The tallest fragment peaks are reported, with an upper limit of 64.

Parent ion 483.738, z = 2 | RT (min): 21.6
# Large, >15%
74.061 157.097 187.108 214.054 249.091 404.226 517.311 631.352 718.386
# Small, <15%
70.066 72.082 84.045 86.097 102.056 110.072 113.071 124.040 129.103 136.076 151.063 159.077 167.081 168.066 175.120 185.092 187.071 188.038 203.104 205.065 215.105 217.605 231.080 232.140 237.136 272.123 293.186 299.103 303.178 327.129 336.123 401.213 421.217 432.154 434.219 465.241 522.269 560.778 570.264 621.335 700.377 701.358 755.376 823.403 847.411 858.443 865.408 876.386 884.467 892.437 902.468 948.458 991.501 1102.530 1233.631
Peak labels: 175.120 is y1 +R; 232.140 is y2 +G; 303.178 is y3 +A; 404.226 is y4 +T; 517.311 is y5 +I; 631.352 is y6 +N; 718.386 is y7 +S; 249.091 is b2 +TM[Oxidation]; 336.123 is b3 +S; 700.377 is y7-H2O; 701.358 is y7-NH3; 847.411 is y8-H2O; 185.092 is b2-CH4SO; 231.080 is b2-H2O; 272.123 is b3-CH4SO; 432.154 is b4-H2O; 74.061 is a1; 86.097 is imm. L/I
Best match: TM[Oxidation]SNITAGR
Posterior probability: 99%
Mods: oxidation on M2
Chemical formula: C37H67N13O15S
Matched intensity: 51%
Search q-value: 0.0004
Protein match: Importin subunit alpha-1 (KPNA2, P52292)
Location: 358-366
Protein's organism: Homo sapiens
Residues the ladder does not order: T1-M2

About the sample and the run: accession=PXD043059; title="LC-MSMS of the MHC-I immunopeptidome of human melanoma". This sample is of Homo sapiens origin. Recorded for this sample: extract: MHC class I immunoprecipitated peptides. Digestion protocol: none (no protease). These spectra were measured on orbitrap.